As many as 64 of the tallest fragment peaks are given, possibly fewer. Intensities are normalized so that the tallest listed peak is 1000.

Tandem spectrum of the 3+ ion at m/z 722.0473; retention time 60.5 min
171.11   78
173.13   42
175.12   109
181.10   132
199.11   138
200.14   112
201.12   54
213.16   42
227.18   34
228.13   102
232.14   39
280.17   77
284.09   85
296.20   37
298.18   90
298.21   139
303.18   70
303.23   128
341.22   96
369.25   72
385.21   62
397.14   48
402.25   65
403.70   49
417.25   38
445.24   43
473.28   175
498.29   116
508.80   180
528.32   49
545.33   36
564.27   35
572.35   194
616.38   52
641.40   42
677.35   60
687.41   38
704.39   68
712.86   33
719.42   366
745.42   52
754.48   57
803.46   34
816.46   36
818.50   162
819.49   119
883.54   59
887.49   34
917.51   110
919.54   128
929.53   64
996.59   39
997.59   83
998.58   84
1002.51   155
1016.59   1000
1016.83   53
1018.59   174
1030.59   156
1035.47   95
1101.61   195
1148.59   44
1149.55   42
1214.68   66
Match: IK[+72.0211]AEYEGDGIPTVFVAVAGR
Confidence in the match: 0.70
Alternatives: n/a
Peak annotations:
175.12 → y1+ +R
232.14 → y2+ +G
303.18 → y3+ +A
402.25 → y4+ +V
473.28 → y5+ +A
572.35 → y6+ +V
719.42 → y7+ +F
919.54 → y9+ +TV
1016.59 → y10+ +P
508.80 → y10++
677.35 → b5+
403.70 → b6++ +E
1035.47 → b9+ +GDG
998.58 → y10-H2O+
296.20 → b2-H2O+
171.11 → internal-GI
173.13 → internal-TV-CO
181.10 → internal-PT-H2O
199.11 → internal-PT
201.12 → internal-TV
228.13 → internal-VAG
280.17 → internal-PTV-H2O
298.18 → internal-PTV
341.22 → internal-VAVA
417.25 → internal-VFVA
445.24 → internal-PTVF
564.27 → internal-K[+72.0211]AEY

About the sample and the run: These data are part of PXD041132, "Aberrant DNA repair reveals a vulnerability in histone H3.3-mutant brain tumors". The sample originates from Homo sapiens. Experimental condition: run type: blank. Digestion protease: trypsin. Fragmentation was carried out by HCD, with Q Exactive HF as the instrument.